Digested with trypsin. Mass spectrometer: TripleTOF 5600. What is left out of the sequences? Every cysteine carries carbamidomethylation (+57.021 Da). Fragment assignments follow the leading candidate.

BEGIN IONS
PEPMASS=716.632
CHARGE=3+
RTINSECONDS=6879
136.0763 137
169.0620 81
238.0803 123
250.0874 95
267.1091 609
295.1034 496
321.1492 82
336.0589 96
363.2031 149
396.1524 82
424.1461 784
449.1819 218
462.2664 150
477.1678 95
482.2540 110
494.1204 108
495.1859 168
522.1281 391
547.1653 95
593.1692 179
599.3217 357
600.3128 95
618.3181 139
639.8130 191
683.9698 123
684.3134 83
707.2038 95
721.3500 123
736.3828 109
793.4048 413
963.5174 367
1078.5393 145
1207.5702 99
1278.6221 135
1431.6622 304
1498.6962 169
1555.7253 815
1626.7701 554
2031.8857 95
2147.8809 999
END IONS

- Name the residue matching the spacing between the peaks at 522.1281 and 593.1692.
  The gap equals 71.0411 and corresponds to alanine (A), which has a residue mass of 71.0371.

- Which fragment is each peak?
  363.2031 [y_3]; 462.2664 [y_4]; 599.3217 [y_5]; 736.3828 [y_6]; 793.4048 [y_7]; 963.5174 [y_9]; 482.2540 [y_9++]; 1078.5393 [y_10]; 1207.5702 [y_11]; 1278.6221 [y_12]; 639.8130 [y_12++]; 721.3500 [y_13++]; 1498.6962 [y_14]; 1555.7253 [y_15]; 1626.7701 [y_16]; 169.0620 [b_2]; 336.0589 [b_3]; 522.1281 [b_5]; 593.1692 [b_6]; 707.2038 [b_8]; 238.0803 [b_3-H3PO4]; 295.1034 [b_4-H3PO4]; 424.1461 [b_5-H3PO4]; 495.1859 [b_6-H3PO4]; 683.9698 [prec-H3PO4+++]; 2147.8809 [prec]; 136.0763 [immonium Y]

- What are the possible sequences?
  (pyro)-QGS(ph)GEAGGYAEDGIGHHVTSR
Assignment confidence: confident, 99%
Close rivals: none